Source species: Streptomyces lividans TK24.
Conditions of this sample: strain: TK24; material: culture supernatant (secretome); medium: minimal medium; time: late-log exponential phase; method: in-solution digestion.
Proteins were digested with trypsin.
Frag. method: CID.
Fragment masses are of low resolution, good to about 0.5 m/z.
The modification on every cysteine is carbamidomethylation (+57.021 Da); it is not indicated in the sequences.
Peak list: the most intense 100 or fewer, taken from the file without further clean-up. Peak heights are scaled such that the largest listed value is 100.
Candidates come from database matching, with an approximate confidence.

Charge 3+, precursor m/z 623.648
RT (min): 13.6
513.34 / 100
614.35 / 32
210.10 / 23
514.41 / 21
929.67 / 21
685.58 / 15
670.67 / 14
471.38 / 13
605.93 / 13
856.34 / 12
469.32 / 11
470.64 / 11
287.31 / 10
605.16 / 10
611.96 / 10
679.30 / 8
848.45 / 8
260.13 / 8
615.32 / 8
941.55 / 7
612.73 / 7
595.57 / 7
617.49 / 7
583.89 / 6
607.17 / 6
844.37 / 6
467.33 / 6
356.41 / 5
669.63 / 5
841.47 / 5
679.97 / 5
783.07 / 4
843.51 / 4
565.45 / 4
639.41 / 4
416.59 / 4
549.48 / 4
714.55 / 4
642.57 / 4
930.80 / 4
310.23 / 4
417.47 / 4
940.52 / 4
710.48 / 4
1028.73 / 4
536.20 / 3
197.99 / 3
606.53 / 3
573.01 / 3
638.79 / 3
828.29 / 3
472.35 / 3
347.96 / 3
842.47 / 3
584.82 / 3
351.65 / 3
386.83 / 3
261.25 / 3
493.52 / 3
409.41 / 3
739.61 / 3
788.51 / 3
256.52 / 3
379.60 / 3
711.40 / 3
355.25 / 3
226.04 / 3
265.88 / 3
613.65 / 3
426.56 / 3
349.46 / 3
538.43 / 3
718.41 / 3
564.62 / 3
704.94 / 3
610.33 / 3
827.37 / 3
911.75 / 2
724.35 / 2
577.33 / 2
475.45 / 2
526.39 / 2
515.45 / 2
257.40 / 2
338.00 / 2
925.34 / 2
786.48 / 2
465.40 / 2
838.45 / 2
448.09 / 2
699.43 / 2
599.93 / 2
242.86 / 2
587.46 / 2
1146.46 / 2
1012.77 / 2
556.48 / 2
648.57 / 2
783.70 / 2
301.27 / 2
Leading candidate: GTGASSRPQSPGTATPSPGR
Reliability: 99%
Close rivals: none close
Modifications: none | Chemical formula: C75H125N27O29 | Theoretical neutral mass: 1867.9137 Da | Bonds covered: 10 of 19 | Precursor neutral mass: 1867.922 Da | Residues the ladder does not order: G1-T2, G3-A4, S5-R7, Q9-S10, P16-R20
What each peak is: 513.34 is y_5; 614.35 is y_6; 685.58 is y_7; 786.48 is y_8; 843.51 is y_9; 856.34 is y_18 2+; 287.31 is b_4; 617.49 is b_7; 714.55 is b_8; 929.67 is b_10; 679.30 is b_15 2+; 470.64 is y_14 3+ or y_10 2+; 615.32 is y_6 13C; 930.80 is b_10 13C